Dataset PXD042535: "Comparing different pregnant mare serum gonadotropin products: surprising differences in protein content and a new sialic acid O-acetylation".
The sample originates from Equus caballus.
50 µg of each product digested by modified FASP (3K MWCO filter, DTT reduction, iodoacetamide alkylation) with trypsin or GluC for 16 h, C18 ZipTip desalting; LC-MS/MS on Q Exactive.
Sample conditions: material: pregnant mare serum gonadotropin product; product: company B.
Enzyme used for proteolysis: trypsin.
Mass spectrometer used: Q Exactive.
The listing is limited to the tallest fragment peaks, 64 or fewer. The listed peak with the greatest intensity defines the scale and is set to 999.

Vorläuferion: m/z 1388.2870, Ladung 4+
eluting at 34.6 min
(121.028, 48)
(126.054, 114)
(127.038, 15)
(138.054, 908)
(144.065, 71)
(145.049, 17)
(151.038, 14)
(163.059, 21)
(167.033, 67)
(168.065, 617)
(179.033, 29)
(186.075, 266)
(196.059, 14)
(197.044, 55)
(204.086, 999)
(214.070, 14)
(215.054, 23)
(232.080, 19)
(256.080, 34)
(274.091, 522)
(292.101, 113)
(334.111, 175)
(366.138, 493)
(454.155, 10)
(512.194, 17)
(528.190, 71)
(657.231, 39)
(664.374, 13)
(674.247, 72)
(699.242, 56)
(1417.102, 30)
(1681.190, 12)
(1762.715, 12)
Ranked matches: none found
Measured neutral mass: 5549.119 Da